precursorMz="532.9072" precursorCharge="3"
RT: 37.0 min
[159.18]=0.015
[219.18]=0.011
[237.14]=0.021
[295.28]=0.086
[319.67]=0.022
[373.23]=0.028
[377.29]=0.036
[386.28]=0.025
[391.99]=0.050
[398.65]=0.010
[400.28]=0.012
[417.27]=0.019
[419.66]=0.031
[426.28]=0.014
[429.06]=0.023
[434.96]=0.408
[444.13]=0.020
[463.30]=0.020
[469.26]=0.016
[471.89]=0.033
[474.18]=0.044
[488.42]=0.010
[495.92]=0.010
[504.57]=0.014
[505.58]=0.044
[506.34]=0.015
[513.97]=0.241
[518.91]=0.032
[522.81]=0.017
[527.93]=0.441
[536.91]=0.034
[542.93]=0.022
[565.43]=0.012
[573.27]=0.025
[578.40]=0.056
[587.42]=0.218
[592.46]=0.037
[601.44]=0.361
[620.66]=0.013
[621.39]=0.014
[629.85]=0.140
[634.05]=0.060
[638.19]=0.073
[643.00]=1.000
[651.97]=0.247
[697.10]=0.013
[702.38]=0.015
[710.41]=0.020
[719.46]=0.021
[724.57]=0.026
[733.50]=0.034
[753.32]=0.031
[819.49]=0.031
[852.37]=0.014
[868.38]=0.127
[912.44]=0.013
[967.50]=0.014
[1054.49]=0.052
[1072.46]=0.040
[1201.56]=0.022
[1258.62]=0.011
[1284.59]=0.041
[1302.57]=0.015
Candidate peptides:
1) RTDAH[Carbamidomethyl]DDWFTYL: fairly confident
Mods: carbamidomethylation on H5
Molecular formula: C72H97N19O23
Calculated monoisotopic mass: 1595.7005 Da
Mass error: -0.4 ppm
Share of listed intensity explained: 68%
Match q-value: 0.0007
Neutral mass: 1595.700 Da
Stretches of unproven order: R1-D3, A4-H5
Ions assigned:
mz,ion
295.28,y2
373.23,b3
638.19,b5
319.67,b5^2
753.32,b6
377.29,b6^2
868.38,b7
434.96,b7^2
1054.49,b8
527.93,b8^2
1201.56,b9
601.44,b9^2
1302.57,b10
651.97,b10^2
733.50,b11^2
518.91,b8-H2O^2
592.46,b9-H2O^2
1284.59,b10-H2O
643.00,b10-H2O^2
724.57,b11-H2O^2

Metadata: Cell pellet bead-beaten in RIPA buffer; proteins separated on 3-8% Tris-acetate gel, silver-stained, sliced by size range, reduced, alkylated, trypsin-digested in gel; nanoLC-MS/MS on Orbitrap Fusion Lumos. Sample conditions: run type: fraction series; organism: Candidatus Nanohaloarchaeum antarcticus with Halorubrum lacusprofundi (enrichment co-culture); material: cells (whole cell protein extract); extract: SDS-PAGE gel slice, in-gel trypsin digest; fraction: gel slice below 52 kDa. Enzymatic digestion was performed using trypsin. MS/MS acquired on Orbitrap Fusion Lumos. Fragment tolerance: 0.5 m/z.